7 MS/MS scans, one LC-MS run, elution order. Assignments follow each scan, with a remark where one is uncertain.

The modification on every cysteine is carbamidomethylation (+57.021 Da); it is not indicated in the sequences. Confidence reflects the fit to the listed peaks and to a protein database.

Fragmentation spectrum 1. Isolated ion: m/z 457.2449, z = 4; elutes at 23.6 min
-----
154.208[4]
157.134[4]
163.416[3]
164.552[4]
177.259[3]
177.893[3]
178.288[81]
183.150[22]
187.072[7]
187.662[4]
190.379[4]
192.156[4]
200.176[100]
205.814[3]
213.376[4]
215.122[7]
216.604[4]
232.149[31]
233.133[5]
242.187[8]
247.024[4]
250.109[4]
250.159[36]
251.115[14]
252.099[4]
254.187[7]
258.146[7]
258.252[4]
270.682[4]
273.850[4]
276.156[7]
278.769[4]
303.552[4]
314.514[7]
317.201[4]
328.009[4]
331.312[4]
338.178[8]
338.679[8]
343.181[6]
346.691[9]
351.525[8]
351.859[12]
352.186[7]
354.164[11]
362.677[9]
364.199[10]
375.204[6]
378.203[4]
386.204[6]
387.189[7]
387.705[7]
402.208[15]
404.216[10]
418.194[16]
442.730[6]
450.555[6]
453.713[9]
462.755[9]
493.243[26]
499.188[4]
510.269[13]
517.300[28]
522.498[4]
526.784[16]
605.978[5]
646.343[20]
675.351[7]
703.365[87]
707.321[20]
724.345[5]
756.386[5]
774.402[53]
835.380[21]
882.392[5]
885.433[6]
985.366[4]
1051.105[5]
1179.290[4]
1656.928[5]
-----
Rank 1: RLNSQQPEVAEQLWK
Chance of being right: 0.60
Fragment matches:
703.365,y5+
774.402,y6+
493.243,y8-NH3++
215.122,y3-NH3++
387.705,y6++
352.186,y5++
343.181,y5-H2O++
756.386,y6-H2O+

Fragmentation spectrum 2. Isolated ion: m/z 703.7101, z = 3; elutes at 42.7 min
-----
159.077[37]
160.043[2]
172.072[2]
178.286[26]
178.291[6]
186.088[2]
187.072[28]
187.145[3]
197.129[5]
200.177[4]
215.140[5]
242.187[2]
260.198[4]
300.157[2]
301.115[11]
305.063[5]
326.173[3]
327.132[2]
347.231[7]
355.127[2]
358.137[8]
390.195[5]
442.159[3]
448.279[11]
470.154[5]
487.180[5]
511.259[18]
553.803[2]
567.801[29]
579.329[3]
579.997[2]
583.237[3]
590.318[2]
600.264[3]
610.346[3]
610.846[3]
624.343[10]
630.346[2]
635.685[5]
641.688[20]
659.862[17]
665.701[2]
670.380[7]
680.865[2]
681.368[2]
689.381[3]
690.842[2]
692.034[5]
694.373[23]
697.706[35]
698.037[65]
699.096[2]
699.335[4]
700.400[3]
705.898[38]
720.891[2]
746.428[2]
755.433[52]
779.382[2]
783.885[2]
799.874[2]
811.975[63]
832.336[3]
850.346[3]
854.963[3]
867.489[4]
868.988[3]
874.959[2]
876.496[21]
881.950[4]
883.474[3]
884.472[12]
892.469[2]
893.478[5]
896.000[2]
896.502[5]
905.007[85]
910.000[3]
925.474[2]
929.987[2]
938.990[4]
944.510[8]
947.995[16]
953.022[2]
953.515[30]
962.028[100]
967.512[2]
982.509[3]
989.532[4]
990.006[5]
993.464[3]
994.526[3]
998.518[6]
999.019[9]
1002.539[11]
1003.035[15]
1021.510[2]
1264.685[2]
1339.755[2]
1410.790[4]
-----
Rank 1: ITEYEKDANGELVAKTSLK
Chance of being right: 0.90
Formula: C92H153N23O33
Fragment matches:
698.037,precursor-NH3+++
697.706,precursor-H2O+++
947.995,y17++
448.279,y4+
999.019,y18++ 13C
347.231,y3+
998.518,y18++
990.006,y18-NH3++
215.140,b2+
197.129,b2-H2O+
938.990,y17-H2O++
260.198,y2+
881.950,b16++
326.173,b3-H2O+
883.474,y16++
187.145,a2+
874.959,y16-NH3++
925.474,b17++
242.187,y2-H2O+

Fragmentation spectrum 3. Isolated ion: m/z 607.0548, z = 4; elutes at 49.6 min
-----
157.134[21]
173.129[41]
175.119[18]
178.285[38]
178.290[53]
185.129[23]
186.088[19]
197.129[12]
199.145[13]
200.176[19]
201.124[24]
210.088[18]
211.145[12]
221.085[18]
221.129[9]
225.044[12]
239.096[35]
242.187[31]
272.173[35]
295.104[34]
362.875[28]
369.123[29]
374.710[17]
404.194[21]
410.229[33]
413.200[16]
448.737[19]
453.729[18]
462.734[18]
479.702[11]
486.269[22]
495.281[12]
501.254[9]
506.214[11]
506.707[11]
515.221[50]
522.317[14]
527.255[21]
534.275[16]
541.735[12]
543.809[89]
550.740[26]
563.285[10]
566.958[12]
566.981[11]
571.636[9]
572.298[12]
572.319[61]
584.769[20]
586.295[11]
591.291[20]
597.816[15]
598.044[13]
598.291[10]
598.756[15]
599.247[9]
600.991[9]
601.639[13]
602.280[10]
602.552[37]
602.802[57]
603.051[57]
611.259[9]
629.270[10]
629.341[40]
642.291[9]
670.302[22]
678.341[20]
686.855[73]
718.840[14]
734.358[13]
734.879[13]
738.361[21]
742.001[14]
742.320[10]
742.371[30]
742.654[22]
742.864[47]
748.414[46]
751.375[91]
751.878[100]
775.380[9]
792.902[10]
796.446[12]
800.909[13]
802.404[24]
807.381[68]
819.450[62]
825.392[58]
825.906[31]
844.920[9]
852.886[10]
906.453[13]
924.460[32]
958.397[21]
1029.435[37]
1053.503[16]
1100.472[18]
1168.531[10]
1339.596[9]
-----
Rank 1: VPHGAEFSVEDNGPGIAPEHIPR
Chance of being right: 0.98
Formula: C107H161N31O34
Fragment matches:
751.878,y14++ 13C
751.375,y14++
543.809,y10++
686.855,y13++
807.381,b8-H2O+
819.450,y7+
572.319,y11++
825.392,b8+
602.802,precursor-NH3++++
603.051,precursor-NH3++++ 13C
742.864,y14-NH3++
748.414,y6+
629.341,y12++
602.552,precursor-H2O++++
272.173,y2+
410.229,y7++
924.460,b9+
742.371,y14-H2O++
362.875,y10+++
185.129,internal IA
670.302,b13++
404.194,b8-H2O++
738.361,b7+
527.255,b10++
157.134,internal IA-CO
678.341,y13-NH3++
591.291,b6+
584.769,b11++
175.119,y1+
453.729,b9-H2O++
462.734,b9++
374.710,y6++
413.200,b8++
534.275,y15+++
1053.503,b10+
522.317,y4+
800.909,y15++
906.453,b9-H2O+
211.145,internal IP
197.129,b2+
495.281,y9++
1168.531,b11+
563.285,y16+++
501.254,y14+++
1339.596,b13+

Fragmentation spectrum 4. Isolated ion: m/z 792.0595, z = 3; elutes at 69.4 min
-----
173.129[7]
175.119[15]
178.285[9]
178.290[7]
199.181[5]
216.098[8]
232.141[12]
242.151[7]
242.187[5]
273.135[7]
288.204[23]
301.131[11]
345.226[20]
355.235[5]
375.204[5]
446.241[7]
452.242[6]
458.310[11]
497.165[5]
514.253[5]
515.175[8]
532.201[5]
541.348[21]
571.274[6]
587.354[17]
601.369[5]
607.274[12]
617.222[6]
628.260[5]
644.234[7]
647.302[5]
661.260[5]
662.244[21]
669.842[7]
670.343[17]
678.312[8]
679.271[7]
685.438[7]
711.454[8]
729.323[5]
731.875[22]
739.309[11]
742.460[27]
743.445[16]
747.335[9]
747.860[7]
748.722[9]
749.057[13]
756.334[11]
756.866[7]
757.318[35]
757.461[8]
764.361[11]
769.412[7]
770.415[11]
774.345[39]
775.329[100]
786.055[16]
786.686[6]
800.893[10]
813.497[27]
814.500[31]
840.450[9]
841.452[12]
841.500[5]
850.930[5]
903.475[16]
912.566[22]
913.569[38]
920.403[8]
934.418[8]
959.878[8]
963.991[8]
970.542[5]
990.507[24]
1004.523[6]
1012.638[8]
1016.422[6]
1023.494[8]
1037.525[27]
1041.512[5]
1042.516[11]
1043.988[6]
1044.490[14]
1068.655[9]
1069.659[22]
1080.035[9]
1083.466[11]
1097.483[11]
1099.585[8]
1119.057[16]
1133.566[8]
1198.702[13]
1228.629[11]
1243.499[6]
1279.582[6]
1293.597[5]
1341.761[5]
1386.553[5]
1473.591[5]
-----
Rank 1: HYFGINWDRDVATPEVADIR
Chance of being right: 0.90
Formula: C107H156N30O32
Fragment matches:
1037.525,y18++
288.204,y2+
1119.057,y19++
786.055,precursor-H2O+++
175.119,y1+
1044.490,b18++ 13C
301.131,b2+
963.991,y17++
273.135,a2+
1043.988,b18++
1016.422,b8-NH3+

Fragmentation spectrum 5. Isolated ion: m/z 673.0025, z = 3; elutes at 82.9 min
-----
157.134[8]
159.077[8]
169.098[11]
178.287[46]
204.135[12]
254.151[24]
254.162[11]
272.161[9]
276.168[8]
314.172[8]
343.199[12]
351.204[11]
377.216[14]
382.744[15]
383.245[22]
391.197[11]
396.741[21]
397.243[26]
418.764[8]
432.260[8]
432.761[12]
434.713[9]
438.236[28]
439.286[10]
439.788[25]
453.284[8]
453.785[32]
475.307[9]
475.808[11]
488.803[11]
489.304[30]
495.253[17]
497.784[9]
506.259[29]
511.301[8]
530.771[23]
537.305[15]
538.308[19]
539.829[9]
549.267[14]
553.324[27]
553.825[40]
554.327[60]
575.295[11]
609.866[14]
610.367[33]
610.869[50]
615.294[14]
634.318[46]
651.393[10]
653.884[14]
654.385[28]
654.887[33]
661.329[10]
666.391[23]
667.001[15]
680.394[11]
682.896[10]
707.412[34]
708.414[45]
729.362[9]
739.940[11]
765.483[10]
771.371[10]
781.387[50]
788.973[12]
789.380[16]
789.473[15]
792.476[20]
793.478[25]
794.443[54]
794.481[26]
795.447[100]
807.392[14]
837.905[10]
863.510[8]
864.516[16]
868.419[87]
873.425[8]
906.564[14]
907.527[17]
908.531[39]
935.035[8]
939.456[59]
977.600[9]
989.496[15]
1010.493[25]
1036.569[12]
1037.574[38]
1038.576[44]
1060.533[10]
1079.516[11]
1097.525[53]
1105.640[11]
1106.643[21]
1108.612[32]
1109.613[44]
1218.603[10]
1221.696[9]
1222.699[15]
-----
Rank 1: ASLATESFISAASFQETTR
Chance of being right: 0.99
Formula: C87H137N23O32
Fragment matches:
868.419,y7+
939.456,y8+
1097.525,y10+
781.387,y6+
634.318,y5+
506.259,y4+
1010.493,y9+
254.151,b3-H2O+
789.380,b8-H2O+
667.001,precursor-H2O+++
989.496,b10-H2O+
807.392,b8+
377.216,y3+
549.267,y10++
343.199,b4+
391.197,y6++
1079.516,y10-H2O+
1218.603,b13-H2O+
1060.533,b11-H2O+
837.905,y15++
272.161,b3+
434.713,y7++
159.077,b2+
873.425,y16++
276.168,y2+

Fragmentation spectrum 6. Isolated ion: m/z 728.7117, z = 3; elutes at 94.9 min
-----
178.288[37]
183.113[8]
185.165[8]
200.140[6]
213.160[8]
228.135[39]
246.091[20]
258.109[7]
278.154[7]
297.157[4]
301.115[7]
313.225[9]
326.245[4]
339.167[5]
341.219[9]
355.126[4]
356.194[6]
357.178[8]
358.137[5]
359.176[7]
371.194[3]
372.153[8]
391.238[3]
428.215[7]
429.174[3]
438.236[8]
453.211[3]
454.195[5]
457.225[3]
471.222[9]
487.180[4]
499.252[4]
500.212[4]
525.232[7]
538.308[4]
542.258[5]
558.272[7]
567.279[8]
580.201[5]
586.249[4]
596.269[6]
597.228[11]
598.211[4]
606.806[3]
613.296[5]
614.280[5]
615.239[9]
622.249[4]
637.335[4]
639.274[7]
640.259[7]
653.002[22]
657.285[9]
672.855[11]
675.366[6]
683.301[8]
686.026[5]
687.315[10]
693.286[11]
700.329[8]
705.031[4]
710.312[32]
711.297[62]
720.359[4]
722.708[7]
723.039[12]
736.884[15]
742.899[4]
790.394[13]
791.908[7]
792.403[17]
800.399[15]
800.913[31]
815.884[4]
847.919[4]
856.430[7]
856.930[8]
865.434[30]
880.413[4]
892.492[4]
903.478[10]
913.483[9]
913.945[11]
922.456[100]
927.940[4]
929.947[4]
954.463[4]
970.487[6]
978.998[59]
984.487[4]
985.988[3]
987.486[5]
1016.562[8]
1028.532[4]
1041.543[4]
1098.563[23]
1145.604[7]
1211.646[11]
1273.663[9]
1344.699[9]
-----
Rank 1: AGVLNEQQAQELIDHFIMK
Chance of being right: 0.99
Formula: C96H154N26O30S
Fragment matches:
922.456,y15++
978.998,y16++
228.135,b3+
800.913,y13++
865.434,y14++
653.002,y16+++
792.403,y13-NH3++
736.884,y12++
790.394,y6+
723.039,precursor-NH3+++
672.855,y11++
913.945,y15-NH3++
903.478,y7+
313.225,a4+
1273.663,y10+
341.219,b4+
1344.699,y11+
856.930,y14-H2O++ 13C
438.236,b5-NH3+
372.153,internal NEQ
357.178,internal LNE
1016.562,y8+
567.279,b6-NH3+
185.165,internal VL-CO
213.160,internal VL
278.154,y2+
1145.604,y9+
856.430,y14-H2O++
258.109,internal EQ
791.908,y13-H2O++
722.708,precursor-H2O+++
675.366,y5+
970.487,y16-NH3++
200.140,a3+
686.026,y17+++
339.167,internal LNE-H2O
637.335,y10++
1028.532,y17++
500.212,internal NEQQ
538.308,y4+
705.031,y18+++
391.238,y3+
371.194,internal QEL

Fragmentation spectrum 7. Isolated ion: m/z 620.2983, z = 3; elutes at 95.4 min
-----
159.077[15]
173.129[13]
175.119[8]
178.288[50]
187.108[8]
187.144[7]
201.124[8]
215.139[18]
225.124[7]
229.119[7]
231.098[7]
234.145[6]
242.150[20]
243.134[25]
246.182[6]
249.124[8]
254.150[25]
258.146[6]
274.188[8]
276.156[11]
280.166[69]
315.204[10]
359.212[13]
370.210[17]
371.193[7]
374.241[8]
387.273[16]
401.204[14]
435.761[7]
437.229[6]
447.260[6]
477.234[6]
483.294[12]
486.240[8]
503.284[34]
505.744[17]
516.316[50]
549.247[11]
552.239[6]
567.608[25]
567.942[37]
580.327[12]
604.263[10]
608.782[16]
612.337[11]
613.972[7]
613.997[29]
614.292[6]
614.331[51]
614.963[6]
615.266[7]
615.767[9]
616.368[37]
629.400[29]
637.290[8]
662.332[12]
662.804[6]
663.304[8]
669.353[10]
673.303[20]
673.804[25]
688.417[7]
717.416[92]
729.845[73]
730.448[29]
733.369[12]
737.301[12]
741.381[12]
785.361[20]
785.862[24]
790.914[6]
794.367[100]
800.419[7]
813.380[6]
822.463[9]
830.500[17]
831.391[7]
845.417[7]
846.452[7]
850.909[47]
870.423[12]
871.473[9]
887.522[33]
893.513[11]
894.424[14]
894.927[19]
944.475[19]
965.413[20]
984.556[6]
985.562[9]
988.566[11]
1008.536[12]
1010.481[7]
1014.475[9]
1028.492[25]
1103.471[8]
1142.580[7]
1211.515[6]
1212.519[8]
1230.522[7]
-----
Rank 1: ASIEIEIDHDVMTEEK
Chance of being right: 0.99
Formula: C78H127N19O31S
Fragment matches:
794.367,y13++
729.845,y12++
850.909,y14++
567.942,y14+++ 13C
567.608,y14+++
673.804,y11++ 13C
254.150,b3-H2O+
785.862,y13-H2O++ 13C
785.361,y13-H2O++
673.303,y11++
894.927,y15++ 13C
608.782,y10++
159.077,b2+
894.424,y15++
401.204,b4+
276.156,y2+
1103.471,y9+
637.290,y5+
552.239,y9++
614.292,precursor-H2O+++
258.146,y2-H2O+
Likely also present: LQQIEEETGLTIEQVK (3+), giving b2+ 242.150, y2+ 246.182, b3+ 370.210, y3+ 374.241, b4+ 483.294, y4+ 503.284, b5+ 612.337, y5+ 616.368, y6+ 717.416, b6+ 741.381, y7+ 830.500, b7+ 870.423, y8+ 887.522, y9+ 988.566, b9+ 1028.492

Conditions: Sample origin: Escherichia coli. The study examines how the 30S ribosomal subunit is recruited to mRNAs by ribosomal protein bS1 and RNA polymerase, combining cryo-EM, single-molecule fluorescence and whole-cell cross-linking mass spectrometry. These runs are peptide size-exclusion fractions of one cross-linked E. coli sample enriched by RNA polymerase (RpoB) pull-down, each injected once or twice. The sample: fraction: peptide SEC fraction 9. Cleavage enzyme: trypsin. Run on Orbitrap Fusion Lumos, fragmented with HCD.